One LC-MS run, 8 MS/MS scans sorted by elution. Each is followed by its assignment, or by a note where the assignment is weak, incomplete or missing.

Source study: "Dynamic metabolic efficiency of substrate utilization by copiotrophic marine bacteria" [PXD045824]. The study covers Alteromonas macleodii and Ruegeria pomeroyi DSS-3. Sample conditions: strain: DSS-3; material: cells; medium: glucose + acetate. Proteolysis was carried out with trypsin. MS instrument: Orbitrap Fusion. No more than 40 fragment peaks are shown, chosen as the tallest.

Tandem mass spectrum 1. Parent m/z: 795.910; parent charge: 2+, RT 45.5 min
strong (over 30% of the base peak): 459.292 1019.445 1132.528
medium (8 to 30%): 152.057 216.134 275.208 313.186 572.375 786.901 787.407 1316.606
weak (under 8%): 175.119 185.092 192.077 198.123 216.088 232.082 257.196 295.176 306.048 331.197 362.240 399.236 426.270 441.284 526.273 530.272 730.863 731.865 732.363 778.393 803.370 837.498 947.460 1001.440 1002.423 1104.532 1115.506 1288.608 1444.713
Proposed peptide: RLESMGETDIPSKK
Estimated confidence: firm, 99%
Mods: none
Theoretical neutral mass: 1589.8083 Da
Source protein: Transcriptional repressor NrdR (nrdR, Q5LSL4)
Measured neutral mass: 1589.805 Da
Order taken from the database: R1-E3, S4-E7, T8-D9
Peak annotations: 185.092: internal-PS, 198.123: internal-SK-18, 216.134: internal-SK, 257.196: y2-18, 275.208: y2, 295.176: internal-PSK-18, 313.186: internal-PSK, 362.240: y3, 399.236: b3, 426.270: internal-IPSK, 441.284: y4-18, 459.292: y4, 572.375: y5, 786.901: precursor-18^2, 787.407: precursor-18^2 iso1, 803.370: b7, 1001.440: b9-18, 1002.423: b9-17, 1019.445: b9, 1104.532: a10, 1115.506: b10-17, 1132.528: b10, 1316.606: b12, 1444.713: b13

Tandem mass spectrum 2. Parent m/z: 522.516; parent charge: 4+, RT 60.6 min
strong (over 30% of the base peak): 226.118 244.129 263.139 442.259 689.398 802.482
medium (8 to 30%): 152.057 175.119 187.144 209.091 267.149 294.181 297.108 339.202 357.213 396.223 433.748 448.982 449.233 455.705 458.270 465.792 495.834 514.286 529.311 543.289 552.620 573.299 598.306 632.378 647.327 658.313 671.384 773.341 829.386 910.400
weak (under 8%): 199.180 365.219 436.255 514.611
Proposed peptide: FFHDGRLESDPTRPSGIR
Estimated confidence: good, 90%
Mods: none
Theoretical neutral mass: 2086.0344 Da
Source protein: Methylamine utilization protein MauG, putative (SPO0858, Q5LV44)
Measured neutral mass: 2086.035 Da
Order taken from the database: D4-E8, S9-D10, P11-R13, P14-I17
Peak annotations: 175.119: y1, 267.149: a2, 433.748: y8-17^2, 442.259: y8^2, 448.982: y16^4, 449.233: y16^4 iso1, 529.311: y5, 543.289: y10^2, 552.620: y15^3, 598.306: y16^3, 647.327: y17^3
Apparently also in the isolation window: DKIGPVAAFK, charge 2, m/z 523.31; its peaks: 244.129: b2, 294.181: y2, 357.213: b3, 365.219: y3, 436.255: y4, 632.378: y6, 689.398: y7, 802.482: y8

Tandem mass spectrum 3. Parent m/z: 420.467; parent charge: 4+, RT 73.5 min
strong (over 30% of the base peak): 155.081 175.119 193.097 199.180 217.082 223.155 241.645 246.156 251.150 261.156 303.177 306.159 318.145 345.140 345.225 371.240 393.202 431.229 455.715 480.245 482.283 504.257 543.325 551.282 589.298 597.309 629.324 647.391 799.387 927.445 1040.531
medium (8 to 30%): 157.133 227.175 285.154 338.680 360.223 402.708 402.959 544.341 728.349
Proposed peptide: APGYLHLQAMDHVAR
Estimated confidence: firm, 99%
Mods: none
Theoretical neutral mass: 1677.8409 Da
Source protein: NADH-quinone oxidoreductase subunit D (nuoD, Q5LPR7)
Measured neutral mass: 1677.839 Da
Order taken from the database: G3-L5
Peak annotations: 155.081: internal-PG, 175.119: y1, 223.155: internal-LH-28, 241.645: y4^2, 246.156: y2, 251.150: internal-LH, 318.145: internal-PGY, 345.225: y3, 393.202: y10^3, 402.708: y14^4, 402.959: y14^4 iso1, 431.229: internal-PGYL, 455.715: y8-17^2, 482.283: y4, 504.257: y13^3, 589.298: y10^2, 597.309: y5, 728.349: y6, 799.387: y7, 927.445: y8, 1040.531: y9

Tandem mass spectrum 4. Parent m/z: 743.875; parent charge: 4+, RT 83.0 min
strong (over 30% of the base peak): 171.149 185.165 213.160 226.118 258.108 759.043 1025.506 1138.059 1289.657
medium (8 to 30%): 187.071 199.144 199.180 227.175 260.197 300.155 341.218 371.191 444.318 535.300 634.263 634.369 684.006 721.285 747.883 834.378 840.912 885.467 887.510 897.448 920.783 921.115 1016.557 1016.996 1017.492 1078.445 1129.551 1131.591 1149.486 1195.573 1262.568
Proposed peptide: VLAGEIDPQPHSGRQEMLENHVNRFV
Estimated confidence: good, 90%
Mods: none
Theoretical neutral mass: 2971.4723 Da
Source protein: Xylose isomerase (xylA, Q5LV46)
Measured neutral mass: 2971.471 Da
Order taken from the database: V1-L2, A3-G4, E5-I6, P8-Q9, P10-E19, N20-H21, N23-V26
Peak annotations: 185.165: a2, 187.071: internal-GE, 213.160: b2, 226.118: internal-PQ, 258.108: internal-QE, 300.155: internal-GEI, 341.218: b4, 371.191: internal-LAGE, 535.300: y4, 634.369: y5, 684.006: y17^3, 759.043: y19^3, 885.467: y7, 920.783: y24^3, 921.115: y24^3 iso1, 1016.996: y17-17^2, 1017.492: y17-17^2 iso1, 1025.506: y17^2, 1129.551: y19-17^2, 1138.059: y19^2, 1195.573: y20^2
Apparently also in the isolation window: VVGTDENTDIALLK, charge 2, m/z 744.40; its peaks: 199.144: b2, 260.197: y2, 444.318: y4, 1016.557: y9, 1131.591: y10, 1289.657: y12

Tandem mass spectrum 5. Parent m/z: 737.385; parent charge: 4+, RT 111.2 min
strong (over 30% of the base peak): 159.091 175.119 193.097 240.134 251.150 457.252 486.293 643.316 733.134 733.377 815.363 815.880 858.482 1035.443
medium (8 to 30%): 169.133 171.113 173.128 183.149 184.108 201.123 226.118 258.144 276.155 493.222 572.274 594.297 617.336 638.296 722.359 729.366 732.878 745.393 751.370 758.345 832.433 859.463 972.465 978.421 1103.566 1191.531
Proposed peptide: QMLHEIGREPTPEELAEKLQMPLEK
Estimated confidence: tentative, 60%
Measured neutral mass: 2945.511 Da
Peak annotations: 258.144: y2-18, 276.155: y2, 486.293: y4, 493.222: b4-17, 617.336: y5, 732.878: precursor-18^4, 733.134: precursor-17^4, 745.393: y6, 751.370: b13-17^2, 815.880: b14-17^2, 858.482: y7, 972.465: b17-17^2

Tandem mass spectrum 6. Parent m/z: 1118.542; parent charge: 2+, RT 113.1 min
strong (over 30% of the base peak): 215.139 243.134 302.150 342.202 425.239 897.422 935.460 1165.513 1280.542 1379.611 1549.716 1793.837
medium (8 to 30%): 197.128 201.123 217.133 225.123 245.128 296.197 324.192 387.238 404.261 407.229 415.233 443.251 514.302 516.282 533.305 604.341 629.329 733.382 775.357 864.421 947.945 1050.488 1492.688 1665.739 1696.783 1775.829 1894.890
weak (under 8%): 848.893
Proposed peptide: ELVTPFGLVDDDAMEAETRK
Estimated confidence: firm, 99%
Mods: none
Theoretical neutral mass: 2235.0729 Da
Source protein: Xylose ABC transporter, ATP-binding protein (xylG, Q5LV39)
Measured neutral mass: 2235.069 Da
Order taken from the database: E1-L2, T18-K20
Peak annotations: 201.123: internal-VT, 215.139: a2, 217.133: internal-PF-28, 225.123: b2-18, 243.134: b2, 245.128: internal-PF, 302.150: internal-PFG, 324.192: b3-18, 342.202: b3, 387.238: y3-17, 404.261: y3, 415.233: internal-PFGL, 425.239: b4-18, 443.251: b4, 514.302: internal-PFGLV, 516.282: y4-17, 533.305: y4, 604.341: y5, 629.329: internal-PFGLVD, 733.382: y6, 775.357: y14^2, 848.893: y15^2, 864.421: y7, 897.422: y16^2, 935.460: y8, 947.945: y17^2, 1050.488: y9, 1165.513: y10, 1280.542: y11, 1379.611: y12, 1492.688: y13, 1549.716: y14, 1696.783: y15, 1775.829: y16-18, 1793.837: y16, 1894.890: y17

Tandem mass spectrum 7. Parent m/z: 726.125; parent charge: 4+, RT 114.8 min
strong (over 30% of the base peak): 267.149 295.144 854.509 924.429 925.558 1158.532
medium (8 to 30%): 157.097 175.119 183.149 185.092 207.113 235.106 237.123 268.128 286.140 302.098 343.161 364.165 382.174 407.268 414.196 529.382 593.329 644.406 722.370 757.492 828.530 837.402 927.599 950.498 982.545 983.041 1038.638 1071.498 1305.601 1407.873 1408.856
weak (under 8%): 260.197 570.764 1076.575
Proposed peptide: SPTYATEGMC[Carbamidomethyl]ATSHPLAAQVALDLLKR
Estimated confidence: good, 90%
Mods: carbamidomethylation on C10
Theoretical neutral mass: 2900.4524 Da
Source protein: Gamma-glutamyltranspeptidase, putative (SPO3411, Q5LN01)
Measured neutral mass: 2900.471 Da
Order taken from the database: S1-P2, Y4-E7, G8-M9, C10-H14, P15-Q19, L24-K26
Peak annotations: 157.097: a2, 175.119: y1, 185.092: b2, 268.128: b3-18, 286.140: b3, 529.382: y4, 644.406: y5, 757.492: y6, 828.530: y7, 927.599: y8, 982.545: y18^2, 983.041: y18^2 iso1, 1038.638: y9-17, 1076.575: y20^2, 1407.873: y13

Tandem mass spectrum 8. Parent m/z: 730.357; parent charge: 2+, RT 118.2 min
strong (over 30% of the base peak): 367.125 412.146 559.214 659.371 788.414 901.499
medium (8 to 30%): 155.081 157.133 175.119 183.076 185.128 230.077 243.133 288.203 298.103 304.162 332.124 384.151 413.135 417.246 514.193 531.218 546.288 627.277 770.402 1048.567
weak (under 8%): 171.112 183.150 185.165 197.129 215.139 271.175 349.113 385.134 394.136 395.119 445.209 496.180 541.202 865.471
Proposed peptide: [Gln->pyro-Glu]-QADNFIELEELR
Estimated confidence: firm, 99%
Mods: cyclisation to pyroglutamate on the N-terminus
Theoretical neutral mass: 1458.6991 Da
Source protein: NYN domain-containing protein (SPO3206, Q5LNJ8)
Measured neutral mass: 1458.699 Da
Order taken from the database: Q1-A2
Peak annotations: 155.081: a2, 175.119: y1, 183.076: b2, 215.139: internal-IE-28, 230.077: internal-DN, 243.133: internal-IE, 271.175: y2-17, 288.203: y2, 298.103: b3, 384.151: a4, 394.136: b4-18, 395.119: b4-17, 412.146: b4, 417.246: y3, 531.218: a5, 541.202: b5-18, 546.288: y4, 559.214: b5, 659.371: y5, 770.402: y6-18, 788.414: y6, 901.499: y7, 1048.567: y8